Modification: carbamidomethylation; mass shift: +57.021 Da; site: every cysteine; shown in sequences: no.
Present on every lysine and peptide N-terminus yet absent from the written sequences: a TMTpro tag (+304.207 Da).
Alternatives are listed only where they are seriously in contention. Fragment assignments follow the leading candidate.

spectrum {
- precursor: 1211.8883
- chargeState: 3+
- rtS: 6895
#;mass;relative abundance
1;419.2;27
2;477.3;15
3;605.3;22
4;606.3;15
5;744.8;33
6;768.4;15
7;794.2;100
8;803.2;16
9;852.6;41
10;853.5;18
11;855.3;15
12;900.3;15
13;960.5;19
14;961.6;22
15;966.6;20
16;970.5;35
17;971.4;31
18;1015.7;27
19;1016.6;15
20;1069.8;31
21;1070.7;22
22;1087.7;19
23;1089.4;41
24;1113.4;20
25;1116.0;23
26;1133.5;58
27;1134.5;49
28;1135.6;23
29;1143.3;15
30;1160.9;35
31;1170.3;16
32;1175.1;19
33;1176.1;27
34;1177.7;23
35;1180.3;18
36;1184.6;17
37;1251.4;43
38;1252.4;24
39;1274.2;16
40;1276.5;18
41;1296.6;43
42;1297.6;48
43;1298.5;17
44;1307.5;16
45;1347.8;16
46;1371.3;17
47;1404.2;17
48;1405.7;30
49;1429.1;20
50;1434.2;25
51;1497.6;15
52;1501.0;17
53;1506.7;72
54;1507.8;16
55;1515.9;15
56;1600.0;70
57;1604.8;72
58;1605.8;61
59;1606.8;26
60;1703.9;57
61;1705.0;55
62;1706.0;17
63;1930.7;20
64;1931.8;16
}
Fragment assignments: 419.2 y3 | 605.3 y5 | 768.4 y6 | 855.3 y7 | 970.5 y8 | 1133.5 y9 | 1296.6 y10 | 1930.7 y16 | 1015.7 y17^2 | 1116.0 y19^2 | 1180.3 y20^2 | 477.3 b2 | 960.5 b7 | 1089.4 b8 | 1604.8 b12 | 1703.9 b13 | 852.6 b13^2 | 1069.8 b17^2 | 1113.4 b18^2 | 1251.4 b20^2 | 1160.9 b19-H2O^2 | 1134.5 y9 13C | 1605.8 b12 13C | 1705.0 b13 13C | 1931.8 y16 13C
Candidate: GDPGSLEEWETVVGDDFSLYYDSYSVDER - confident
Mods: only the fixed ones; Theoretical neutral mass: 3632.6279 Da; Explained intensity: 47%; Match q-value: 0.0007; Protein match: Histone-lysine N-methyltransferase EHMT2 (EHMT2, Q96KQ7); Residues: 254-282; Precursor neutral mass: 3632.643 Da; Residues whose order the peaks leave open: G1-D2, P3-E7, T11-V12, G14-F17, S25-V26, D27-R29

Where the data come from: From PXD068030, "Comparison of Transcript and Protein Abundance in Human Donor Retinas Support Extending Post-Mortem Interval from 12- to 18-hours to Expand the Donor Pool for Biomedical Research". This sample is of Homo sapiens origin. Sample details: material: retina (macular punch inferior to fovea); mixed in multiplex: post-mortem interval 12 h and 18 h, 7 donors; fraction: high pH fraction 20% acetonitrile. The digestion used trypsin. Mass spectrometer Orbitrap Eclipse, fragmentation CID. Low-resolution MS/MS; allow 0.5 m/z on fragment masses.